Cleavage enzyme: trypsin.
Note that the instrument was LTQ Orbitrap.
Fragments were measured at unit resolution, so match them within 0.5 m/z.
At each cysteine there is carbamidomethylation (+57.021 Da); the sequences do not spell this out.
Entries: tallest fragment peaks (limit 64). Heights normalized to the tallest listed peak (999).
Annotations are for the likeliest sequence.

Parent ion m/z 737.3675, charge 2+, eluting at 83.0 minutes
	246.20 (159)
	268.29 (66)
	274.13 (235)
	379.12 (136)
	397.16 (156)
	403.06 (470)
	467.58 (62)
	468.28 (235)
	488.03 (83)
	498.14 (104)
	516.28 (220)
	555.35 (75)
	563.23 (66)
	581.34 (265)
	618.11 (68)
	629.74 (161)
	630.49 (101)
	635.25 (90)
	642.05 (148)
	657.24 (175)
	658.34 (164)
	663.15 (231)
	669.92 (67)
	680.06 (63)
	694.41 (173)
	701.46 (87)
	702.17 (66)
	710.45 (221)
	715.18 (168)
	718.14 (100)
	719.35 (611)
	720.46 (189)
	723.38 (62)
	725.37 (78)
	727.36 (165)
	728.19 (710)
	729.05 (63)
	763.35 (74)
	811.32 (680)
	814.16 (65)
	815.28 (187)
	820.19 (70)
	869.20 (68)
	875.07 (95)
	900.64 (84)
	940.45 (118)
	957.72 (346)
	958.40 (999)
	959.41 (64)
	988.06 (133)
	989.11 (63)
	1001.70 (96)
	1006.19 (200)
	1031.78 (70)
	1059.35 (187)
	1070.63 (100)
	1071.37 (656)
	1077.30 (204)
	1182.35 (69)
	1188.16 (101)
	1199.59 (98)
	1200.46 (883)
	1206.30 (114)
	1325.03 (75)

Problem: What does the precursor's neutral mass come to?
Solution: The expression (m/z − 1.00728) × 2 evaluates to 1472.720 Da.

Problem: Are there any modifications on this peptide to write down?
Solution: Yes, specifically a heavy SILAC label on K12.

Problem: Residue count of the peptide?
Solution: A total of 12 residues.

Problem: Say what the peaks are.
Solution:
* 958.40 = y8
* 1200.46 = y10
* 728.19 = p-18^2+
* 811.32 = y7
* 1071.37 = y9
* 403.06 = b3
* 581.34 = y5
* 274.13 = b2
* 468.28 = y4
* 663.15 = b5
* 710.45 = y6
* 516.28 = b4
* 1077.30 = b9
* 1059.35 = b9-18
* 657.24 = y11^2+
* 246.20 = a2
* 397.16 = y3
* 379.12 = y3-18
* 940.45 = y8-18
* 1206.30 = b10
* 498.14 = b4-18
* 635.25 = a5
* 488.03 = a4
* 1182.35 = y10-18
* 563.23 = y5-18
* 268.29 = y2
* 959.41 = y8 isotope

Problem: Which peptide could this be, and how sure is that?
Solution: CLELFTELAEDK[Label:13C(6)] [0.99]